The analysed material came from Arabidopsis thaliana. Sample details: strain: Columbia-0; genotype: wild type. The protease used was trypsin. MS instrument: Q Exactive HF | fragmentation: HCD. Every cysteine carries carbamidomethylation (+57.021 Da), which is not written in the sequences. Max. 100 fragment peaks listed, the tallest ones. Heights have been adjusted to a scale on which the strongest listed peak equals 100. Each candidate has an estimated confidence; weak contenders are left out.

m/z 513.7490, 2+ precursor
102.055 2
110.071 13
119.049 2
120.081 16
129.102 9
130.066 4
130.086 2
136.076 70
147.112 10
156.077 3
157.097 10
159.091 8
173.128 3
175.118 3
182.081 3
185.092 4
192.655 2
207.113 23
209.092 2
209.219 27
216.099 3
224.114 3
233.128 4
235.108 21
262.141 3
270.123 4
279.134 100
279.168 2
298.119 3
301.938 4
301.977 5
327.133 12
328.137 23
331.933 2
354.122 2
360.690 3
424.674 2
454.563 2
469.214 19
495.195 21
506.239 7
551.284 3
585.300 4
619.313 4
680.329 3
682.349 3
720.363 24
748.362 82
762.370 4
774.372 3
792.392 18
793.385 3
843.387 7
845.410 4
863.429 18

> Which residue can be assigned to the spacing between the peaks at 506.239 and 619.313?
The residue matching the gap of 113.074 is leucine or isoleucine (L/I), residue mass 113.084.

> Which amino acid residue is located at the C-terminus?
Y = tyrosine.

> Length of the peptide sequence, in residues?
Number of residues: 8.

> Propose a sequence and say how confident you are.
YADRLEPY - almost certain, 98%

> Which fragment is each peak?
- imm. E, 102.055
- imm. Y, 136.076
- y1, 182.081
- a2, 207.113
- b2, 235.108
- y2, 279.134
- b4, 506.239
- b5, 619.313
- a6, 720.363
- b6, 748.362
- y6-H2O, 774.372
- y6, 792.392
- b7, 845.410
- y7, 863.429